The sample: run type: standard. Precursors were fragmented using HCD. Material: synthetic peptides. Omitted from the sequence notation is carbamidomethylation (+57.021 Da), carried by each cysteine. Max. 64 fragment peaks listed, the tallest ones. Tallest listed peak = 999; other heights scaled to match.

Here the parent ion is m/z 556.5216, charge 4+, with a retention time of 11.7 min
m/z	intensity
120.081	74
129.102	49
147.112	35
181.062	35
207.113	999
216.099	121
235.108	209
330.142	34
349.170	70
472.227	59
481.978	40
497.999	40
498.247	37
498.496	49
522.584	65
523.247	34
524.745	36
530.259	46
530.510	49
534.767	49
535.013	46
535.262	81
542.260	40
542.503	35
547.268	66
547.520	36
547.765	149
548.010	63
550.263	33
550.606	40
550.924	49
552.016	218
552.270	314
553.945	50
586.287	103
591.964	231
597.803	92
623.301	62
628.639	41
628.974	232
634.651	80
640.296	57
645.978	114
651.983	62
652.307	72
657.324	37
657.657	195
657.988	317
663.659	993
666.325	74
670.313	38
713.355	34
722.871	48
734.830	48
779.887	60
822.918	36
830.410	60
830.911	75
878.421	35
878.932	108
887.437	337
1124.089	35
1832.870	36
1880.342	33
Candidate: SFSQNTNLHTHQRTHTGEK
Confidence: firm
Modifications: none
Formula: C92H143N33O32
Calculated mass: 2222.0577 Da
Share of listed intensity explained: 62%
Cleavages seen: 10 of 18
Precursor neutral mass: 2222.057 Da
Order taken from the database: S1-F2, H11-E18
Peak labels:
* 120.081 = imm F
* 129.102 = y1-18
* 147.112 = y1
* 207.113 = a2
* 216.099 = internal-SQ
* 235.108 = b2
* 330.142 = internal-SQN
* 547.268 = y9(2+)
* 552.016 = precursor-18(4+)
* 552.270 = precursor-17(4+)
* 553.945 = y14(3+)
* 591.964 = y15(3+)
* 597.803 = y10(2+)
* 634.651 = y16(3+)
* 657.324 = y11-18(2+)
* 663.659 = y17(3+)
* 666.325 = y11(2+)
* 722.871 = y12(2+)
* 779.887 = y13(2+)
* 830.410 = y14(2+)
* 830.911 = y14(2+) isotope
* 878.421 = y15-18(2+)
* 878.932 = y15-17(2+)
* 887.437 = y15(2+)